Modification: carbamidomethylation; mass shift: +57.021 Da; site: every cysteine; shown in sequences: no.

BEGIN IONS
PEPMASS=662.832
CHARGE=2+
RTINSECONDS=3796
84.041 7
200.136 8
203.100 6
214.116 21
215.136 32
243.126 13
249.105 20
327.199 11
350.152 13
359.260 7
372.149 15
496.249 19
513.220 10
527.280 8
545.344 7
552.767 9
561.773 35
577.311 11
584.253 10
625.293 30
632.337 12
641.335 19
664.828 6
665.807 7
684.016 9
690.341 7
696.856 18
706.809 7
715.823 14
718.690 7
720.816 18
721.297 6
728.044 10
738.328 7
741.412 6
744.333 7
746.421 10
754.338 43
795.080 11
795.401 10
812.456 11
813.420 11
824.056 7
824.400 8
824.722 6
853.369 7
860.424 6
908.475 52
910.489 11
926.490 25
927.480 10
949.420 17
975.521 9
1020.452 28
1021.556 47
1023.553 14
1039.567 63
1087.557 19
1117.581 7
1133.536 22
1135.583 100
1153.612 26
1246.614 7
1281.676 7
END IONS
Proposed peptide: VNLAETLAYTTE (good, 90%)
Monoisotopic mass: 1323.6558 Da
Bonds covered: 7 of 11
Neutral mass: 1323.649 Da
Marked peaks: 214.116 (b(2)); 249.105 (y(2)); 350.152 (y(3)); 812.456 (b(8)); 327.199 (b(3)); 513.220 (y(4)); 584.253 (y(5)); 975.521 (b(9)); 527.280 (b(5)); 741.412 (b(7))

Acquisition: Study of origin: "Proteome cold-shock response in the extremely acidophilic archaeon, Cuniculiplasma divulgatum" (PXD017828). The origin of the sample is Cuniculiplasma divulgatum. Experimental condition: strain: S5 (JCM 30642T); material: cells; medium: modified DSMZ medium 88. Digestion protease: trypsin.